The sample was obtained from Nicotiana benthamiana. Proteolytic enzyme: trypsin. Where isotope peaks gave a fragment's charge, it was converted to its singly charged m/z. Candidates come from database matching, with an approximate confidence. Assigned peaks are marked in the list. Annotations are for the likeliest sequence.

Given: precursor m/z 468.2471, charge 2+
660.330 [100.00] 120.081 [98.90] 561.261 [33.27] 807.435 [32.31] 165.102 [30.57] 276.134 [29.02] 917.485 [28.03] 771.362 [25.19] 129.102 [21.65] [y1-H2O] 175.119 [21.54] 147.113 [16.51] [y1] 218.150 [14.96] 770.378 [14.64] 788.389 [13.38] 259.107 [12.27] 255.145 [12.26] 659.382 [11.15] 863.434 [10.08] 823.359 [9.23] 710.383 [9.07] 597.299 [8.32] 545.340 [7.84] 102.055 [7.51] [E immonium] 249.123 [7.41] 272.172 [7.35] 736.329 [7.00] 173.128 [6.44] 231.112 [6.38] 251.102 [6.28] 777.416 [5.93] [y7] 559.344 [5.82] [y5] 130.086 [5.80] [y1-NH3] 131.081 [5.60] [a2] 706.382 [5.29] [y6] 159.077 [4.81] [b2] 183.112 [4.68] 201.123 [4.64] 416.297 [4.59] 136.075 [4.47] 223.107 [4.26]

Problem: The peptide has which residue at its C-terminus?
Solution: Lysine, i.e. K.

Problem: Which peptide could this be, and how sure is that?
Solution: ASAM(ox)LAEVK (90%); ASAMLSEVK (5%)
Different peptides fit this precursor.

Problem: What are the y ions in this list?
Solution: y1, y5, y6 and y7.

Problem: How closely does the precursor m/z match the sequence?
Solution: Using the theoretical m/z of 468.2470, one obtains an error of +0.3 ppm.